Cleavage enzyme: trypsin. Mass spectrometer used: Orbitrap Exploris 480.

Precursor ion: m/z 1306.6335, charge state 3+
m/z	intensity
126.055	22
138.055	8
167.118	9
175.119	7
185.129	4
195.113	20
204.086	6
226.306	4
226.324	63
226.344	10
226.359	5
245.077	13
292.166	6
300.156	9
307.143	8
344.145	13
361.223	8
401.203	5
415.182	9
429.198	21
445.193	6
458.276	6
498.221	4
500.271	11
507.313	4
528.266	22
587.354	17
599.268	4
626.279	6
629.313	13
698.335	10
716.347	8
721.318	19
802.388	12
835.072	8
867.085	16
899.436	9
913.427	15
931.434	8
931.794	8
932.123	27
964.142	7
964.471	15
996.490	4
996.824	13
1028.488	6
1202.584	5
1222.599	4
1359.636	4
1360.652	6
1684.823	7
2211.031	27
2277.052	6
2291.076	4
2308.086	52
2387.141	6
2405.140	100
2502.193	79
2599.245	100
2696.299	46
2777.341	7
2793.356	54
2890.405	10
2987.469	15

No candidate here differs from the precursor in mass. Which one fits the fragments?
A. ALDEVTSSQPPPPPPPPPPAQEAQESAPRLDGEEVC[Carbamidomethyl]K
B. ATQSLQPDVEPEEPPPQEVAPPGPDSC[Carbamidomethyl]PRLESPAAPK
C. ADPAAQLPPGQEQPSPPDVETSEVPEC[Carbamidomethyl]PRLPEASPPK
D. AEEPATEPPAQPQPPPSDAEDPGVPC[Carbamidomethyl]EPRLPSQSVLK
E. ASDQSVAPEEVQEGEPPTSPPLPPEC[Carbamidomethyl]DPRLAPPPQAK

A
The counts of b and y ions that match are 22 for A, 1 for B, 0 for C, 2 for D and 0 for E.

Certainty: 0.99
Fragment ions: 167.118 is b2-H2O, 185.129 is b2, 195.113 is internal PP, 245.077 is internal DE, 292.166 is internal PPP, 300.156 is b3, 307.143 is y2, 344.145 is internal DEV, 401.203 is a4, 415.182 is internal LDGE, 429.198 is b4, 445.193 is internal DEVT, 500.271 is a5, 528.266 is b5, 629.313 is b6, 698.335 is b7-H2O, 716.347 is b7, 721.318 is y6, 913.427 is b9-H2O, 931.434 is b9, 1028.488 is b10, 1202.584 is y10, 1222.599 is b12, 1360.652 is y12, 2211.031 is y20, 2291.076 is y21-NH3, 2308.086 is y21, 2387.141 is y22-H2O, 2405.140 is y22, 2502.193 is y23, 2599.245 is y24, 2696.299 is y25, 2793.356 is y26, 2890.405 is y27, 2987.469 is y28